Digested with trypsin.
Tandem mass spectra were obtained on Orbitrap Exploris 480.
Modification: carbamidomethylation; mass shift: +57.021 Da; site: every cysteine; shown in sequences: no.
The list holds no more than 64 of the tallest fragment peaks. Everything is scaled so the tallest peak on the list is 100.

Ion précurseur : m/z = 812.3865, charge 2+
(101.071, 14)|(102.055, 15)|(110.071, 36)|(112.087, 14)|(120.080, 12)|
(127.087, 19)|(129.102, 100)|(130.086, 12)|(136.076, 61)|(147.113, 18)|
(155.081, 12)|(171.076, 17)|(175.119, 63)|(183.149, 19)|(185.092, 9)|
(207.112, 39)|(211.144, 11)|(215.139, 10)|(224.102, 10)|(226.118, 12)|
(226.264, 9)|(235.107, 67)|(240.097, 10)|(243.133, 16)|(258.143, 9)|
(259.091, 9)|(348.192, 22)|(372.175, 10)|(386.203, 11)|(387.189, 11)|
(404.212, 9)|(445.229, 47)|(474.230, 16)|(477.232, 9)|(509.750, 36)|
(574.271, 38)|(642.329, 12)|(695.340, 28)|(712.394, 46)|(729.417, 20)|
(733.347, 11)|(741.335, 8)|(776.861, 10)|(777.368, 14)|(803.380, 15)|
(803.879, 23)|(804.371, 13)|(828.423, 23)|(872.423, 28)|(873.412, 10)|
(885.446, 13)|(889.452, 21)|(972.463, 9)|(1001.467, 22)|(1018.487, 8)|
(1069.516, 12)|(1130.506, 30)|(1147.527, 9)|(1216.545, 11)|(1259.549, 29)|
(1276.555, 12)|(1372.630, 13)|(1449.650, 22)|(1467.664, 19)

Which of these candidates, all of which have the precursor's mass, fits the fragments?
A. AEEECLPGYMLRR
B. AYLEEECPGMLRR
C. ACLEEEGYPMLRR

B, i.e. AYLEEECPGMLRR.

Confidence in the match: 99%
Matched peaks:
Imm-E 102.06
Imm-R-NH3 112.09
int(PG-CO) 127.09
Imm-Y 136.08
int(PG) 155.08
y1 175.12
a2 207.11
int(LE-CO) 215.14
b2 235.11
int(LE) 243.13
int(EE) 259.09
b3 348.19
int(LEE) 372.18
y7++ 445.23
b4 477.23
y8++ 509.75
y9++ 574.27
y11++ 695.34
y6-NH3 712.39
y6 729.42
y12++ 776.86
y12++ isotope 777.37
prec-H2O++ 803.38
prec-NH3++ 803.88
y7-NH3 872.42
y7 889.45
y8-NH3 1001.47
y8 1018.49
y9-NH3 1130.51
y9 1147.53
y10-NH3 1259.55
y10 1276.56
y11-NH3 1372.63
b12 1449.65